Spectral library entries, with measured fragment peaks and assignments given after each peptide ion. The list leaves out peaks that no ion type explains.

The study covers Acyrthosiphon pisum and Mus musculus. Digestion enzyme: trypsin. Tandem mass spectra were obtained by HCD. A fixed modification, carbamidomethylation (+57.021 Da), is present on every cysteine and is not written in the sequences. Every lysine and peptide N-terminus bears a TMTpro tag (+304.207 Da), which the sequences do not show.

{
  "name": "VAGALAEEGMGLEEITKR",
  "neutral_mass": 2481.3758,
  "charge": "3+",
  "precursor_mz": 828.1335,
  "msms": {"175.119": [4526, "y1"], "305.215": [3620, "cleaved tag"], "376.288": [4019, "a1"], "404.283": [9999, "b1"], "475.320": [4075, "b2"], "532.342": [3052, "b3"], "603.379": [8988, "b4"], "691.443": [1684, "y3-NH3"], "708.469": [1806, "y3"], "716.463": [7240, "b5"], "719.407": [2965, "y10^2"], "787.500": [5258, "b6"], "821.553": [1862, "y4"], "822.465": [1671, "precursor-NH3^3"], "916.543": [3477, "b7"], "950.596": [2447, "y5"], "1040.058": [3390, "y17^2"], "1040.560": [6496, "y17^2 iso1"], "1045.587": [2332, "b8"], "1079.639": [3003, "y6"], "1102.608": [2251, "b9"], "1249.744": [4421, "y8"], "1437.807": [4466, "y10"], "1566.849": [2449, "y11"], "1695.891": [2032, "y12"], "1766.928": [2308, "y13"]}
}
Certainty: firm

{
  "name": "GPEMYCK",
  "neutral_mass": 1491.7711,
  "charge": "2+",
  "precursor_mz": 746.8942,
  "msms": {"136.076": [3970, "Imm-Y"], "305.215": [9778, "cleaved tag"], "362.236": [8045, "b1"], "451.320": [9194, "y1"], "588.332": [8408, "b3"], "611.351": [9999, "y2"], "691.377": [2656, "a4"], "719.372": [8551, "b4"], "774.416": [8337, "y3"], "854.439": [2837, "a5"], "882.436": [7246, "b5"], "905.455": [6022, "y4"], "1042.464": [2459, "b6"], "1131.552": [8811, "y6"]}
}
Certainty: firm